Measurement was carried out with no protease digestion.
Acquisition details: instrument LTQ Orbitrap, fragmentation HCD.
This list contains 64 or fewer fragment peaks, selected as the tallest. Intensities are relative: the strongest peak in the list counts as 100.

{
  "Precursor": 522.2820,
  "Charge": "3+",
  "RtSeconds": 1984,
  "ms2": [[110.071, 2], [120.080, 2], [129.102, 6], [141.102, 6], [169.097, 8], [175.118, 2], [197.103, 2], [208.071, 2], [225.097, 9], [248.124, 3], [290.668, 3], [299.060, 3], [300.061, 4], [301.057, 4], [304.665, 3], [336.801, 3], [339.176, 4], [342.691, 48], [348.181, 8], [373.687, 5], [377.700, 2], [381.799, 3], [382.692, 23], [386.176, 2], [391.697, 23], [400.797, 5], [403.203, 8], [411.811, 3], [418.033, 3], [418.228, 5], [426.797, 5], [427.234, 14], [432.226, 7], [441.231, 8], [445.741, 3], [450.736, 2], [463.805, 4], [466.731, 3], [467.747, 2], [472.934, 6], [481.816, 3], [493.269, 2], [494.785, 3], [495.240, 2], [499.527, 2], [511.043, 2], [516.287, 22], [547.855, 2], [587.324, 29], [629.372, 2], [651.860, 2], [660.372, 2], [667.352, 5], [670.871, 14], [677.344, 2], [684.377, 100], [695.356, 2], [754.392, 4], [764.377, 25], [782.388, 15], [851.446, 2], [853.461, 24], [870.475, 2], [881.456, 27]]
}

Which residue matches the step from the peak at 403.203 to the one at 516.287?
Observed 113.084, residue mass 113.084, matched to leucine or isoleucine (L/I).

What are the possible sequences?
SHNRISSVPAINNR
Confidence: 0.99

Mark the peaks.
110.071 imm H; 141.102 PA-CO internal; 169.097 PA internal; 175.118 y1; 197.103 a2; 225.097 b2; 248.124 b4++; 304.665 b5++; 339.176 b6-H2O++; 342.691 y6++; 348.181 b6++; 382.692 b7-H2O++; 386.176 y3-NH3; 391.697 b7++; 403.203 y3; 432.226 b8-H2O++; 441.231 b8++; 493.269 y13+++; 495.240 b4; 516.287 y4; 587.324 y5; 667.352 y6-NH3; 670.871 y12++; 677.344 b6-H2O; 684.377 y6; 695.356 b6; 754.392 a7; 764.377 b7-H2O; 782.388 b7; 853.461 a8; 870.475 y8; 881.456 b8